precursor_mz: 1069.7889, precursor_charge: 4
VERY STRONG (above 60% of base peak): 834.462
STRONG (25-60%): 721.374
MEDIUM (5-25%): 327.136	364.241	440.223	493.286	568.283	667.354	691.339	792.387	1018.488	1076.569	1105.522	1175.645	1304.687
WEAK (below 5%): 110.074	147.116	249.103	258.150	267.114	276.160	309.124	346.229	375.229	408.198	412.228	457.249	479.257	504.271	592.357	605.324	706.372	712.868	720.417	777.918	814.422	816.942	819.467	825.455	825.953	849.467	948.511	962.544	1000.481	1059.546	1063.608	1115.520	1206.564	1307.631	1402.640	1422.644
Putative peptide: SGEYEMLGEGLGVKETPQQKYQRLLHEVQELTTEVEK, 60%
Neutral mass: 4275.126 Da
Peak identities: 110.074 immonium H, 147.116 y1, 249.103 internal-HE-H2O, 258.150 y2-H2O, 267.114 internal-HE, 276.160 y2, 364.241 internal-LLH, 375.229 y3, 493.286 internal-LLHE, 504.271 y4, 605.324 y5, 706.372 y6, 712.868 y12-NH3++, 721.374 y12++, 777.918 y13++, 819.467 y7, 825.455 y14-H2O++, 825.953 y14-NH3++, 834.462 y14++, 948.511 y8, 1059.546 y9-NH3, 1076.569 y9, 1175.645 y10, 1304.687 y11

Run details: Species: Homo sapiens. Fragmentation type: HCD.